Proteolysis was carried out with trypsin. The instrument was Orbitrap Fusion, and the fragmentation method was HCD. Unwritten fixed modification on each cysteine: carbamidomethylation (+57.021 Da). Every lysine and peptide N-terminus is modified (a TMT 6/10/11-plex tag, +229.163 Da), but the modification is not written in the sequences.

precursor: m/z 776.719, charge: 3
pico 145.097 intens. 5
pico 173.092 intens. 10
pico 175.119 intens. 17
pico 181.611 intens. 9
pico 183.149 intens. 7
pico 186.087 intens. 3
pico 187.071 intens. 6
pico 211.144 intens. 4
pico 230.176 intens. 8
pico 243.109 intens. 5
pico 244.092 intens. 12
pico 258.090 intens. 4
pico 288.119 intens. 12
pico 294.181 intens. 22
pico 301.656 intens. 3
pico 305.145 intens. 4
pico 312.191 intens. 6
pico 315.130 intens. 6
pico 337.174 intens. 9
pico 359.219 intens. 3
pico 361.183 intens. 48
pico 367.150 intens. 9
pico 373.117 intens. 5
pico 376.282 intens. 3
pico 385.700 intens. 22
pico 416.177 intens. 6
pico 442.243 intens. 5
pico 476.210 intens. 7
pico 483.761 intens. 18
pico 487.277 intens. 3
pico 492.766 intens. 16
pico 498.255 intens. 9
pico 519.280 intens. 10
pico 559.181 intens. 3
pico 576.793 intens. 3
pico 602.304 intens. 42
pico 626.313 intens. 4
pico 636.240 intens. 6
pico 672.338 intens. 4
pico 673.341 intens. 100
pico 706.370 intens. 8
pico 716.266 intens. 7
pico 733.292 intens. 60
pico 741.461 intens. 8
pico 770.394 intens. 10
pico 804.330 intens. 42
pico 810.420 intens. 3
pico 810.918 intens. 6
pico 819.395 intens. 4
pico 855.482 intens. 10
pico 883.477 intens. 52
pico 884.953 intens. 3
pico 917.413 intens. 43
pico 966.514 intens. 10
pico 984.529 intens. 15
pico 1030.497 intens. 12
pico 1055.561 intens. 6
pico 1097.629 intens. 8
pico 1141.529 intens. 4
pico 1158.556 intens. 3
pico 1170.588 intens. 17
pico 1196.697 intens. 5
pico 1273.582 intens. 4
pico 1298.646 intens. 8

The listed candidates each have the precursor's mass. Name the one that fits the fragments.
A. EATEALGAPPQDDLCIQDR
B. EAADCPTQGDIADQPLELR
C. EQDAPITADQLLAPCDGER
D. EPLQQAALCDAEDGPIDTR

C, that is, EQDAPITADQLLAPCDGER.

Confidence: very high, 99%
What each peak is: 145.10: internal-TA-CO | 173.09: internal-TA | 175.12: y1 | 183.15: internal-PI-CO | 187.07: internal-DA | 211.14: internal-PI | 244.09: internal-QD | 258.09: internal-PC | 288.12: internal-TAD | 294.18: internal-PIT-H2O | 312.19: internal-PIT | 315.13: internal-QDA | 361.18: y3 | 367.15: y6²⁺ | 373.12: internal-PCD | 416.18: internal-TADQ | 476.21: y4 | 498.26: internal-PITAD | 559.18: internal-PCDGE | 602.30: b3 | 626.31: internal-PITADQ | 636.24: y5 | 673.34: b4 | 716.27: y6-NH3 | 733.29: y6 | 770.39: b5 | 804.33: y7 | 819.40: y15-H2O²⁺ | 855.48: a6 | 883.48: b6 | 917.41: y8 | 966.51: b7-H2O | 1030.50: y9 | 1055.56: b8 | 1141.53: y10-NH3 | 1158.56: y10 | 1170.59: b9 | 1273.58: y11 | 1298.65: b10